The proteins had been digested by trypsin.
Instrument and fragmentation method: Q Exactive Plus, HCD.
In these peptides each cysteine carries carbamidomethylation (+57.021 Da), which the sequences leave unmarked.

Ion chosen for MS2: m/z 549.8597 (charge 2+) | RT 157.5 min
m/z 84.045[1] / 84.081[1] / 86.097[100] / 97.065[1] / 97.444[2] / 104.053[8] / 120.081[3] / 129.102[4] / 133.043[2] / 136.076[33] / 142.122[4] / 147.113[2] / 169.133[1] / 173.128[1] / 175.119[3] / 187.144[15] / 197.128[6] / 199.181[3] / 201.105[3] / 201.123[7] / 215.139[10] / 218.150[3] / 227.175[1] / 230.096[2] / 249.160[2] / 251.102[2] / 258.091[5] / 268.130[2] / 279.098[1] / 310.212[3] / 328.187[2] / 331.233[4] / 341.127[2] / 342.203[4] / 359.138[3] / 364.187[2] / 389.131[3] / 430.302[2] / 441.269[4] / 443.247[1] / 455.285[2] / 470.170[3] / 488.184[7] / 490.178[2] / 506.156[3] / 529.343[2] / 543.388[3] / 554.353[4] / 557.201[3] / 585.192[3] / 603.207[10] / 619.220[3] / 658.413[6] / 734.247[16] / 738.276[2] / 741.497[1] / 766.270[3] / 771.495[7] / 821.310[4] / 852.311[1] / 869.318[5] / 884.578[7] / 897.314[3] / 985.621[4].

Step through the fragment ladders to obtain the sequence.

Since the precursor at m/z 549.8597 has charge 2+, its neutral mass is 1097.705 Da.

y fragments, read from the C-terminus, starting with one water and one proton (19.018):
y1 147.113: +128.095 = K
y2 218.150: +71.037 = A
y3 331.233: +113.083 = L/I
y4 430.302: +99.069 = V
y5 543.388: +113.086 = L/I
y6 658.413: +115.025 = D
y7 771.495: +113.082 = L/I
y8 884.578: +113.083 = L/I
y9 985.621: +101.043 = T
Going from the last y ion to the whole peptide (MH+): 113.09 = L/I

The peptide assignment is ITLLDIVIAK, for which the calculated mass is 1097.706 Da. The mass differences alone cannot distinguish L from I.

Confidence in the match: almost certain, 99%
Identified fragments: 147.113 [y1 +K]; 218.150 [y2 +A]; 331.233 [y3 +I]; 430.302 [y4 +V]; 543.388 [y5 +I]; 658.413 [y6 +D]; 771.495 [y7 +L]; 884.578 [y8 +L]; 985.621 [y9 +T]; 215.139 [b2 +IT]; 129.102 [y1-H2O]; 201.123 [y2-NH3]; 197.128 [b2-H2O]; 310.212 [b3-H2O]; 187.144 [a2]; 199.181 [internal-LL-CO]; 227.175 [internal-LL]; 328.187 [internal-DIV]; 342.203 [internal-LLD]; 441.269 [internal-LDIV]; 443.247 [internal-TLLD]; 455.285 [internal-LLDI]; 84.081 [immonium K-NH3]; 86.097 [immonium L/I]